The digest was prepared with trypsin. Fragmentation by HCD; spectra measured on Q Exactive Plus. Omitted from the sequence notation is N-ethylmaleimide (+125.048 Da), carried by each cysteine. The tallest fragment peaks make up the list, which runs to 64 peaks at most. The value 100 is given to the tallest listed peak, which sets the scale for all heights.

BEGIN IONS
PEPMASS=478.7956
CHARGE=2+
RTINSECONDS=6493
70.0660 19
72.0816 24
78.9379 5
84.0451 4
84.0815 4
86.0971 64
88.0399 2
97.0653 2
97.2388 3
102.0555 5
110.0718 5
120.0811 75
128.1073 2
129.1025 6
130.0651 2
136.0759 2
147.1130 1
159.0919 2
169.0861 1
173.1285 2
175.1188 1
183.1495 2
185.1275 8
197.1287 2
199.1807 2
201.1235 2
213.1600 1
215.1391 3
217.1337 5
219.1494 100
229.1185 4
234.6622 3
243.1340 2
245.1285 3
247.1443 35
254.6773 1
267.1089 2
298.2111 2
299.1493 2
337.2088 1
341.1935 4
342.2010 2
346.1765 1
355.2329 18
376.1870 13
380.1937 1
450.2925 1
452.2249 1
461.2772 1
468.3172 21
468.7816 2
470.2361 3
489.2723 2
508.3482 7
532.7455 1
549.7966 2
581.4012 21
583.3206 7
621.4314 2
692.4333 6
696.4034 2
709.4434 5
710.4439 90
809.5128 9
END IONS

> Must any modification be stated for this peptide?
Yes. On the peptide: a heavy SILAC label on R8.

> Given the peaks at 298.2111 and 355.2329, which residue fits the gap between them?
Between the peaks lies a gap of 57.0218, matching glycine (G), for which the residue mass is 57.0215.

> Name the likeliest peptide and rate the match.
FVEILGLR[+10.0083] [0.99]

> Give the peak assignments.
219.15: a2, 710.44: y6, 120.08: Imm-F, 86.10: Imm-L/I, 247.14: b2, 72.08: Imm-V, 581.40: y5, 468.32: y4, 355.23: y3, 376.19: b3, 809.51: y7, 185.13: y1, 692.43: y6-H2O, 102.06: Imm-E, 84.05: Imm-E-H2O, 229.12: int. VE, 215.14: int. EI-CO, 234.66: y4 2+, 201.12: int. VE-CO, 342.20: int. VEI, 489.27: b4, 298.21: y2, 243.13: int. EI, 461.28: a4